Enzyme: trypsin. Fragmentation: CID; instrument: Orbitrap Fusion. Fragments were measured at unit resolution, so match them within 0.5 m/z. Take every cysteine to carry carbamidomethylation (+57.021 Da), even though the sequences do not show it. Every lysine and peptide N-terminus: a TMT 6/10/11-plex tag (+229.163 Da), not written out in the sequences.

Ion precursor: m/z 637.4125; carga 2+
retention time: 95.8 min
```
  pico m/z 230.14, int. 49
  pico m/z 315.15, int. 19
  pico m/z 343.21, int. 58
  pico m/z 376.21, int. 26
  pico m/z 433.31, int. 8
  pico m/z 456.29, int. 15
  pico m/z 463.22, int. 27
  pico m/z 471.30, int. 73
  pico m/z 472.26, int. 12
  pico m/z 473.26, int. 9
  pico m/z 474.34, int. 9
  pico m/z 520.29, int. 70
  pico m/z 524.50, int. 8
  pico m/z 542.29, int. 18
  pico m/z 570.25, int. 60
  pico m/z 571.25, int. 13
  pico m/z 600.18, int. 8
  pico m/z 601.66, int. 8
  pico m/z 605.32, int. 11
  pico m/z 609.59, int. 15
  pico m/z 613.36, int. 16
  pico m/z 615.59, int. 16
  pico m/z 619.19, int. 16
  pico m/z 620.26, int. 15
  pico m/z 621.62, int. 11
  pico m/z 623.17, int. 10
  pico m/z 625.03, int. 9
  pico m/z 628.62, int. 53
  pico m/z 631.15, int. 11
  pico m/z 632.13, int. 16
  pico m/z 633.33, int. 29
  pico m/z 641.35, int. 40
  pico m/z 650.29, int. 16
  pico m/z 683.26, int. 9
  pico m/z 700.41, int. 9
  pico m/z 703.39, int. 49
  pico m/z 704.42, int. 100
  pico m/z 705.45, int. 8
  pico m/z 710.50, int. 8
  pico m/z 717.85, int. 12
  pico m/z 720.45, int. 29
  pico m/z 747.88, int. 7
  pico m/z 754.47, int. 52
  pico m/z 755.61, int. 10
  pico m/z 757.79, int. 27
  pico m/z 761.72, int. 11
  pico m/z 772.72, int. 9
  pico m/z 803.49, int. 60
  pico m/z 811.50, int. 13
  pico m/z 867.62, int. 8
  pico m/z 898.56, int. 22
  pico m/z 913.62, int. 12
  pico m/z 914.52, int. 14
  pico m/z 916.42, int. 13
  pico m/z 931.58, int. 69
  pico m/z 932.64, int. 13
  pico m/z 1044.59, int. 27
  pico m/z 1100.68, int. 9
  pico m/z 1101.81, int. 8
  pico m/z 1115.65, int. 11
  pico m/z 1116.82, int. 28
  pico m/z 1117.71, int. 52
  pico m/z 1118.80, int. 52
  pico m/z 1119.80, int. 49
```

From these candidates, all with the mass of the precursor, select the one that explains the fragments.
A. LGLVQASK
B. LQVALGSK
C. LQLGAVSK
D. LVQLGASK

Result: B, LQVALGSK. b and y ions matched: 7 for A, 14 for B, 10 for C and 9 for D.

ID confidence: 99%
Identified fragments: 376.21 = y1 | 463.22 = y2 | 520.29 = y3 | 633.33 = y4 | 704.42 = y5 | 803.49 = y6 | 931.58 = y7 | 343.21 = b1 | 471.30 = b2 | 570.25 = b3 | 641.35 = b4 | 754.47 = b5 | 811.50 = b6 | 898.56 = b7 | 914.52 = y7-NH3 | 315.15 = a1 | 542.29 = a3 | 613.36 = a4 | 628.62 = prec-H2O²⁺ | 472.26 = b2 iso1 | 571.25 = b3 iso1 | 705.45 = y5 iso1 | 755.61 = b5 iso1 | 932.64 = y7 iso1